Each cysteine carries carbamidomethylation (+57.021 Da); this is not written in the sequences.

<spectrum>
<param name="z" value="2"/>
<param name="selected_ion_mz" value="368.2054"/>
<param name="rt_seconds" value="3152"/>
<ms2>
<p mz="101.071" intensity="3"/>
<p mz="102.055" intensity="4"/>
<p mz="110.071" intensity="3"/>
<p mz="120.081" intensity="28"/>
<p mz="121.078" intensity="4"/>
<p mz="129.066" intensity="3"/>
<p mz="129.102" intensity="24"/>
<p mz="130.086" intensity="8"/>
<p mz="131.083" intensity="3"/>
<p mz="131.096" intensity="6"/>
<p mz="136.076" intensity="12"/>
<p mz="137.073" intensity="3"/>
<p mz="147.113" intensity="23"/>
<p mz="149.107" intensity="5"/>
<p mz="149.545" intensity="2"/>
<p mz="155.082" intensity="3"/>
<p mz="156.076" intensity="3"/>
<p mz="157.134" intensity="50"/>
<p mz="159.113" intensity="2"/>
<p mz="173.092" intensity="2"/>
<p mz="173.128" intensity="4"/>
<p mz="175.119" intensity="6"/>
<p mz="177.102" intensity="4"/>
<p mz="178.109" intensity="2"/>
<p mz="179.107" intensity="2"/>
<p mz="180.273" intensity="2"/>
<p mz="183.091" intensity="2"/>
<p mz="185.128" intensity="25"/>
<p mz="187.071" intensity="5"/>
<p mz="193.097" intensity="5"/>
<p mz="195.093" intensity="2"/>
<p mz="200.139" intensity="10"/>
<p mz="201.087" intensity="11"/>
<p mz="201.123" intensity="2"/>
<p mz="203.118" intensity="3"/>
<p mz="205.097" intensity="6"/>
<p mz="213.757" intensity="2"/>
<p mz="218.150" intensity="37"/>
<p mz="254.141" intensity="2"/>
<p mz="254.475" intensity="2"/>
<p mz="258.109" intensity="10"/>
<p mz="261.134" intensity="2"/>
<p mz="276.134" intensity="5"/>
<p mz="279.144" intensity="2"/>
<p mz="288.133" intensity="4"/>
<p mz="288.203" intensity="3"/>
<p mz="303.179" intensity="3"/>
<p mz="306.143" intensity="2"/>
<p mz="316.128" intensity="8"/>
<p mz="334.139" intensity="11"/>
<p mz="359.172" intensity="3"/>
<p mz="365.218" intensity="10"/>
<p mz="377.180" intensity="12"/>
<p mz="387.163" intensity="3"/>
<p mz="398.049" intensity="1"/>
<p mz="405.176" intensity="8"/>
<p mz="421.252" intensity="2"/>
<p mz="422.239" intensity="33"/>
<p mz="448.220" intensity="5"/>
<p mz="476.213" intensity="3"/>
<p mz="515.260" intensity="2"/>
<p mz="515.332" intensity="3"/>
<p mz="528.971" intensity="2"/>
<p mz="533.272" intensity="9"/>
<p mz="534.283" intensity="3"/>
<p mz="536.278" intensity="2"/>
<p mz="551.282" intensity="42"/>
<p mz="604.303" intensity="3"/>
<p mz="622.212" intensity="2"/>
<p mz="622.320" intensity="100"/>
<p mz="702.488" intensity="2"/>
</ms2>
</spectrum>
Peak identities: 102.055: Imm-E, 120.081: Imm-F, 129.102: y1-H2O, 130.086: y1-NH3, 147.113: y1, 157.134: a2, 173.092: int. AE-CO, 177.102: int. GF-CO, 185.128: b2, 187.071: int. EG, 200.139: y2-H2O, 201.087: int. AE, 201.123: y2-NH3, 205.097: int. GF, 218.150: y2, 258.109: int. AEG, 276.134: int. GFA, 316.128: int. EGF-H2O, 334.139: int. EGF, 365.218: y3, 405.176: int. AEGF, 422.239: y4, 533.272: y5-H2O, 551.282: y5, 604.303: y6-H2O, 622.320: y6
Top hit: IAEGFAK
Probability correct: 0.99
Molecular formula: C34H54N8O10
Calculated monoisotopic mass: 734.3963 Da
Mass error: -0.1 ppm
Share of listed intensity explained: 77%
Cleavages seen: 6 of 6
Source protein: Uncharacterized protein (LOC112291799, A0A2K1JIX3)
Observed mass: 734.396 Da
Order taken from the database: none

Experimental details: The material is from Physcomitrium patens. Conditions of this sample: material: protonema; treatment: low light; mixed genotypes: wild type background (plastid roGFP2 sensor line) and gr1 knockout. Digestion: trypsin. MS2 spectra: HCD, acquired on Q Exactive.